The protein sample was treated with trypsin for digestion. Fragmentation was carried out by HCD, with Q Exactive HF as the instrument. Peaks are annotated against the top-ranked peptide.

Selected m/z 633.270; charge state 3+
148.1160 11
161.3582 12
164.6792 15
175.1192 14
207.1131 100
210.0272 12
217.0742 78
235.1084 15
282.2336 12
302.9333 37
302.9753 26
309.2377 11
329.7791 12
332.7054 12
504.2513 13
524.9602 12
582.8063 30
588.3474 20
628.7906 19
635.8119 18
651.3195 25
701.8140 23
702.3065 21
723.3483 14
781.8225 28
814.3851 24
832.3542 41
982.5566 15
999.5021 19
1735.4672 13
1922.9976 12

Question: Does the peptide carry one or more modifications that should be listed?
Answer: Yes, it carries carbamidomethylation on C4 and carbamidomethylation on C7.

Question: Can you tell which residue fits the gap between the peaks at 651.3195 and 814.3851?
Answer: The gap is 163.0656, which matches tyrosine (Y), residue mass 163.0633.

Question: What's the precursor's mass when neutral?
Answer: 1896.788 Da, i.e. (m/z − 1.00728) × 3.

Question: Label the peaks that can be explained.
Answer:
y1	175.1192
a2	207.1131
b2	235.1084
y4	504.2513
y5	651.3195
y11^2	701.8140
y12^2	781.8225
y6	814.3851
y13^2	832.3542
y8	999.5021

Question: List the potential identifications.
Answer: SFTC(cam)DQC(cam)GKYFSQNR
Match probability: 0.99
Also possible: none found

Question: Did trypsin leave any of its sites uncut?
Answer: The missed-cleavage count is 1, with no cut after K9.

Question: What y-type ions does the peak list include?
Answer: y1, y4, y5, y6, y8, y11, y12 and y13.

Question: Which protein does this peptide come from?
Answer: Zinc finger and BTB domain-containing protein 24 (ZBTB24, O43167), residues 377 to 391.

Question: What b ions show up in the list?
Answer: b2.